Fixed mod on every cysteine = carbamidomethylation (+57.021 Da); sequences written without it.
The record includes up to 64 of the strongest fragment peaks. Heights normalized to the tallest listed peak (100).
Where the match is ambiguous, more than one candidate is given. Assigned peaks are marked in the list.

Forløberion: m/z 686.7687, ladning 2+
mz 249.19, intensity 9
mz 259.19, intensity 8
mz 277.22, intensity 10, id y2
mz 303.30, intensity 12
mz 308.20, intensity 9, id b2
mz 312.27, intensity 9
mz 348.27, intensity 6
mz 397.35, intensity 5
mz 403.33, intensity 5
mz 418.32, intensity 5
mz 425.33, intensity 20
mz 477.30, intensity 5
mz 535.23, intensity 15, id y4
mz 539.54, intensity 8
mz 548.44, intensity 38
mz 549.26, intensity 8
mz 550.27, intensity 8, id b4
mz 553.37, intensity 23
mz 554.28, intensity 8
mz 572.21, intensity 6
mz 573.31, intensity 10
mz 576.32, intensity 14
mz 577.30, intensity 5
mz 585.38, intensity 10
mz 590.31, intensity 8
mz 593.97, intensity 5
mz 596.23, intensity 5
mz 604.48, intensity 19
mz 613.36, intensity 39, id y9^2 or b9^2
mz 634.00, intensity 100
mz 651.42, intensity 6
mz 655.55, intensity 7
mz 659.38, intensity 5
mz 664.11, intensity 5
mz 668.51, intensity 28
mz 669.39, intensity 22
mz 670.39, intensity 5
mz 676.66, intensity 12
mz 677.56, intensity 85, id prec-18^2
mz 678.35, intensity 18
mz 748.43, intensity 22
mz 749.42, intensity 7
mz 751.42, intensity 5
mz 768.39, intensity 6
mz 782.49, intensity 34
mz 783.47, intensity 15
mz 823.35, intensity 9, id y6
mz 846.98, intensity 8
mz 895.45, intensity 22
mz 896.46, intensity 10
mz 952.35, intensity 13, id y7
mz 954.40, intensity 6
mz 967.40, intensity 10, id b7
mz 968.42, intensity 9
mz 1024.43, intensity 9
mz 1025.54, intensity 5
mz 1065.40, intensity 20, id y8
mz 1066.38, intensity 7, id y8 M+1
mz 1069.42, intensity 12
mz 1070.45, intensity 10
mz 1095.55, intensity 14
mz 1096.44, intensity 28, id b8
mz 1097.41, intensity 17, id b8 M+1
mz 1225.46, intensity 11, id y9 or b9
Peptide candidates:
1. FCIEKCEEEE (90%)
Theoretical neutral mass: 1371.5323 Da; Mass error: -6.9 ppm; Intensity explained: 30%; Observed mass: 1371.523 Da; Order not fixed by the main ion series: F1-C2, K5-C6

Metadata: organism=Magallana gigas. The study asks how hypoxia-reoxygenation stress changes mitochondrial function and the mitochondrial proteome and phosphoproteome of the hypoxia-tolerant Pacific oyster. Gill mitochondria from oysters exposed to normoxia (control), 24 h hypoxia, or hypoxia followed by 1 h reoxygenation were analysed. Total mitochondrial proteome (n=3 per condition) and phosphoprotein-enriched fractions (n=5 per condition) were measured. Proteins were digested with trypsin. Expect fragment mass errors of up to 0.5 m/z.